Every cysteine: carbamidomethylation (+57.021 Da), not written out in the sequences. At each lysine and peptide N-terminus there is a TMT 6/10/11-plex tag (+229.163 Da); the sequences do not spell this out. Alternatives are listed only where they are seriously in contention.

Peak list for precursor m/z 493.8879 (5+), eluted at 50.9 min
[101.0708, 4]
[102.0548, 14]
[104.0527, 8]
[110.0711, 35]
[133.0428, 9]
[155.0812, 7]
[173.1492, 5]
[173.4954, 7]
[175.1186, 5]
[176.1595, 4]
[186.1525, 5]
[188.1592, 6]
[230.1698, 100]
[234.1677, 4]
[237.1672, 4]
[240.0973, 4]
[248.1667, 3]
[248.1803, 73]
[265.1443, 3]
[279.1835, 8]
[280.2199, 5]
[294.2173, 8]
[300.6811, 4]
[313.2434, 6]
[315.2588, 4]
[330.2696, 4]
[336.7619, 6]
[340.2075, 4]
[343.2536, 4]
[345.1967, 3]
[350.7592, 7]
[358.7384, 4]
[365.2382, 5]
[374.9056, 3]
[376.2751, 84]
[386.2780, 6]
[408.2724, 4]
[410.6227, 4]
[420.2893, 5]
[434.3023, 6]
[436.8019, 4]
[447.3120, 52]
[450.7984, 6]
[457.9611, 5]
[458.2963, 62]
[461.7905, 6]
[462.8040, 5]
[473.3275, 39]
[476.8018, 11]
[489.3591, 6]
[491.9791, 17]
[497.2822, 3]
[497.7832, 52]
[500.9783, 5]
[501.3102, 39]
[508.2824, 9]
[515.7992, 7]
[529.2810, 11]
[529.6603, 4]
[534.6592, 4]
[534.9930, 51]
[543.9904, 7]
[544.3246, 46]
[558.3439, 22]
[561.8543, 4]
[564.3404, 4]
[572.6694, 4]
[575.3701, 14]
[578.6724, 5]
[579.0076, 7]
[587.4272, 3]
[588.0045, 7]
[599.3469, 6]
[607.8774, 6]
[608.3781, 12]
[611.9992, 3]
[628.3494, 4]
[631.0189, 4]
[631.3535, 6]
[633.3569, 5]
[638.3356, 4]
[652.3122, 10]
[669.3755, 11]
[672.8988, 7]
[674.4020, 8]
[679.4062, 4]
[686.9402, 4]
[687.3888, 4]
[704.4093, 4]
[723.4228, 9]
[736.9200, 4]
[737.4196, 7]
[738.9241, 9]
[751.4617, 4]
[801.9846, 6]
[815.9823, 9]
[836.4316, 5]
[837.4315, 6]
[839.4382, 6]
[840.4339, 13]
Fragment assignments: y1 +K = 376.2751; y2 +A = 447.3120; y3 +Q = 575.3701; y4 +E = 704.4093; b1 +K = 587.4272; b1²⁺ = 294.2173; b2²⁺ +L = 350.7592; b3²⁺ +A = 386.2780; b4²⁺ +E = 450.7984; b6²⁺ +KD = 686.9402; b6³⁺ = 458.2963; b7²⁺ +E = 751.4617; b7³⁺ = 501.3102; b8²⁺ +E = 815.9823; b8³⁺ = 544.3246; b9³⁺ +M = 588.0045; b10³⁺ +E = 631.0189; y3-NH3 = 558.3439; y4-NH3 = 687.3888; imm. Q = 101.0708; imm. E = 102.0548; imm. M = 104.0527; cleaved tag = 230.1698; b10³⁺ M+1 = 631.3535
Best hit: KLAEKDEEMEQAK - 0.99
Elemental formula: C96[13C]16H189N21[15N]4O33S; Theoretical neutral mass: 2464.4019 Da; Precursor error: +0.5 ppm; Share of listed intensity explained: 44%; Cleavages seen: 11 of 12; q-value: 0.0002

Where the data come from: Origin (species): Sus scrofa domesticus. The peptides come from proteins digested with trypsin. Acquisition details: instrument Orbitrap Fusion, fragmentation HCD.